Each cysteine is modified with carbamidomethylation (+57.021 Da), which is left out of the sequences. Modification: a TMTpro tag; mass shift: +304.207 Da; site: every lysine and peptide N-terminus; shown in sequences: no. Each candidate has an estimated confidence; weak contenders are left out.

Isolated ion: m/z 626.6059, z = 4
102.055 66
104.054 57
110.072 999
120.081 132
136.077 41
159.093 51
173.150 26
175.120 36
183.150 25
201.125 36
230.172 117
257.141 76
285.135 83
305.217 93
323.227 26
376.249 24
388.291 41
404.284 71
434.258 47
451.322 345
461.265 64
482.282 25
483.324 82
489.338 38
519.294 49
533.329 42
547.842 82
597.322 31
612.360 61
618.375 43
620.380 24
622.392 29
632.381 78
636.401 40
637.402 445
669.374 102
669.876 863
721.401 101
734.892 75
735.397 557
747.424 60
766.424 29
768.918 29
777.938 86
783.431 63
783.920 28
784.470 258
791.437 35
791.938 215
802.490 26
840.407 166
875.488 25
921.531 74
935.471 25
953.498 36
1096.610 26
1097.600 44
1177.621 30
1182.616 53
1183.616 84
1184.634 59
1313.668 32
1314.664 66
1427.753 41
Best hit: VEKEEDMIHFWK
ID confidence: almost certain, 99%
Mods: only the fixed ones; Elemental formula: C97[13C]21H182N20[15N]6O30S; Precursor error: +7.3 ppm; Protein match: NMDA receptor synaptonuclear signaling and neuronal migration factor (Nsmf, Q99NF2); Location: 433-444; Protein's organism: Mus musculus
Assignments: 102.06 (immonium E); 104.05 (immonium M); 110.07 (immonium H); 120.08 (immonium F); 159.09 (immonium W); 257.14 (internal HF-CO); 285.14 (internal HF); 305.22 (whole tag); 404.28 (b1); 451.32 (y1); 461.27 (y4^2+); 483.32 (b3^2+); 533.33 (b2); 547.84 (b4^2+); 612.36 (b5^2+); 620.38 (y2-NH3); 637.40 (y2); 669.88 (b6^2+); 735.40 (b7^2+); 783.43 (b8-NH3^2+); 784.47 (y3); 791.94 (b8^2+); 921.53 (y4)

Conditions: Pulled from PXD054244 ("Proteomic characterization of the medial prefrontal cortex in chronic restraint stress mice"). The sample derives from Mus musculus. Enzyme used for proteolysis: trypsin. The mass spectrometer was Orbitrap Fusion Lumos.